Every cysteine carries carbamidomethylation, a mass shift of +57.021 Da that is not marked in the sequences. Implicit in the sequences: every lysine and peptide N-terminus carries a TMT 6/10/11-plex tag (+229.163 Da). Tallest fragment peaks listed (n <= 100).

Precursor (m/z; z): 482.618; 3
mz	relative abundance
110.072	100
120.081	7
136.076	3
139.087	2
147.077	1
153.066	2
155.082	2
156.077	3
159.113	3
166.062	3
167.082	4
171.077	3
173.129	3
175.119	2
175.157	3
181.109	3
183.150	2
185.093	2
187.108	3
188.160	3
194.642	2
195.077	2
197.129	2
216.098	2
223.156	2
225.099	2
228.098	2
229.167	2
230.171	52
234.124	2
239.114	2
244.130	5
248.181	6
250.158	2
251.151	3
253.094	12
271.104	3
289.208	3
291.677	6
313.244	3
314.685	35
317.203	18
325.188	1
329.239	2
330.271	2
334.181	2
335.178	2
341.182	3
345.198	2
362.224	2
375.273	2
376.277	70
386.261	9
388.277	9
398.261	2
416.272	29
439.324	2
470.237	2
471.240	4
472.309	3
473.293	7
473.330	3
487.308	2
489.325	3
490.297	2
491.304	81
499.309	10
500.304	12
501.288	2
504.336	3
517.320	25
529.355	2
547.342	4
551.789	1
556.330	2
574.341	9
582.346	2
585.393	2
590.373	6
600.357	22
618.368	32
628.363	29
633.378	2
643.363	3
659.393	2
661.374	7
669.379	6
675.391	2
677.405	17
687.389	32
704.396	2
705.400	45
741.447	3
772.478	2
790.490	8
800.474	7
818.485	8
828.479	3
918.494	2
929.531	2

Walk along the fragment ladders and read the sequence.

Given a precursor m/z of 482.618 and a charge of 3+, the neutral mass equals 1444.832 Da.

y series read C-terminus first; origin at water plus a proton (19.018):
y1 376.277: +357.259 = K(+229.16)
y2 491.304: +115.027 = a mass that would fit D
y3 628.363: +137.059 = H
y4 741.447: +113.084 = L/I
y5 828.479: +87.032 = S
y6 929.531: +101.052 = T
End of the y ladder to MH+: 516.31 = a gap that could be M + R, or T + W, after taking off the terminal +229.16

Start at 1.007 (a proton) and follow the b series from the N-terminus:
b1 317.203: +316.196 = S with the terminal +229.16
b2 416.272: +99.069 = V
b3 517.320: +101.048 = T
b4 618.368: +101.048 = T
b5 705.400: +87.032 = S
b6 818.485: +113.085 = L/I
Last b ion to MH+ minus water: 609.34 = a gap (residues unknown)

Putting the steps together: SVTTSLH<gap 115.027>K. This is not a full sequence. I and L are not distinguished.

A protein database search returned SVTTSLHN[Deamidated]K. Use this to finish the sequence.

115.027: N[Deamidated], 115.027 by calculation
Total: 1444.829 Da calculated, 1444.832 Da from the precursor.

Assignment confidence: confident, 99%
Peaks accounted for:
  110.072 imm H
  223.156 int LH-CO
  225.099 int HN[Deamidated]-CO
  230.171 tag ion
  251.151 int LH
  253.094 int HN[Deamidated]
  289.208 a1
  314.685 y3^2+
  317.203 b1
  376.277 y1
  388.277 a2
  398.261 b2-H2O
  416.272 b2
  473.293 y2-H2O
  489.325 a3
  491.304 y2
  499.309 b3-H2O
  517.320 b3
  590.373 a4
  600.357 b4-H2O
  618.368 b4
  628.363 y3
  677.405 a5
  687.389 b5-H2O
  705.400 b5
  741.447 y4
  790.490 a6
  800.474 b6-H2O
  818.485 b6
  828.479 y5
  929.531 y6